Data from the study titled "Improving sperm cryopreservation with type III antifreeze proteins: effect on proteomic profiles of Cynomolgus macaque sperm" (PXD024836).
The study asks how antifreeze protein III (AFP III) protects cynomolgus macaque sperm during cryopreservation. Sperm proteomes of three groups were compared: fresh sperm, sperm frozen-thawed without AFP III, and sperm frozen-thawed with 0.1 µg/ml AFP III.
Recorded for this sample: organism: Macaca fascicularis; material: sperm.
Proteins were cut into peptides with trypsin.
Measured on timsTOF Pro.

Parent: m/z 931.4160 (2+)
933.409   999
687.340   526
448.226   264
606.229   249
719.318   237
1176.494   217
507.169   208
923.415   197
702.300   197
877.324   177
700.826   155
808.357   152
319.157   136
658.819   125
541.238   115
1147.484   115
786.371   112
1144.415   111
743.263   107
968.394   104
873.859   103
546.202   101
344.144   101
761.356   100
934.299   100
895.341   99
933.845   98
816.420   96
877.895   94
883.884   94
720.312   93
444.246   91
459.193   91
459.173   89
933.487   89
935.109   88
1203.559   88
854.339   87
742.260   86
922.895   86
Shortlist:
* DLN[+0.9840]SDIGTDKDPEQWK, leaning
Annotation: 344.144 b3 | 546.202 b5 | 658.819 y11 2+ | 687.340 y5 | 808.357 y14-H2O 2+ | 1203.559 y10